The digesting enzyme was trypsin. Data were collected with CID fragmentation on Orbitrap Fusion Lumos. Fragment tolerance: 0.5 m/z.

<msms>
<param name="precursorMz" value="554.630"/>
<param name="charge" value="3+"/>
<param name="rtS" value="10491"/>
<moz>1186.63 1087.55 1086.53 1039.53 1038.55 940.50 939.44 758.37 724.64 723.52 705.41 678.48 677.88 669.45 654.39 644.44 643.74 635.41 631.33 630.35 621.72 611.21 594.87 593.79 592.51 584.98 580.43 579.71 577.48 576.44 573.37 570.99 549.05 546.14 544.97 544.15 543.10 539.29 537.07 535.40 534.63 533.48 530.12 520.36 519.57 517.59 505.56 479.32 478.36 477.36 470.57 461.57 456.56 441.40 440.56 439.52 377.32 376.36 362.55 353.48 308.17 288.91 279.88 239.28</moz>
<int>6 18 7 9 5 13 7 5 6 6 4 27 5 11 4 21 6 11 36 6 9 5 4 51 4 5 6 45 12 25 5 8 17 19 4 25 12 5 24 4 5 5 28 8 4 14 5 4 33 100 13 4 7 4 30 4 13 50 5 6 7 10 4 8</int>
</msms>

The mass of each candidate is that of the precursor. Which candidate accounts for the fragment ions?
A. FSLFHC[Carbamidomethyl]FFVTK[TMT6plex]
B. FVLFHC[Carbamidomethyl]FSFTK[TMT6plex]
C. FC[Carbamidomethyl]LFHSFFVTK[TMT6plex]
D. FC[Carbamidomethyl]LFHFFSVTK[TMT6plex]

C. A count of matched b and y ions gives 13 for A, 8 for B, 19 for C and 15 for D.

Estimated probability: 99%
Fragment ions: 239.28 -> y2^2+ | 288.91 -> y3^2+ | 308.17 -> b2 | 376.36 -> y1 | 377.32 -> y1 M+1 | 470.57 -> b7^2+ or y6-H2O^2+ | 477.36 -> y2 | 478.36 -> y2 M+1 | 544.15 -> b8^2+ | 549.05 -> precursor-H2O^3+ | 576.44 -> y3 | 577.48 -> y3 M+1 | 621.72 -> y8^2+ | 643.74 -> b10^2+ | 677.88 -> y9^2+ | 723.52 -> y4 | 939.44 -> b7 | 940.50 -> y6-NH3 | 1086.53 -> b8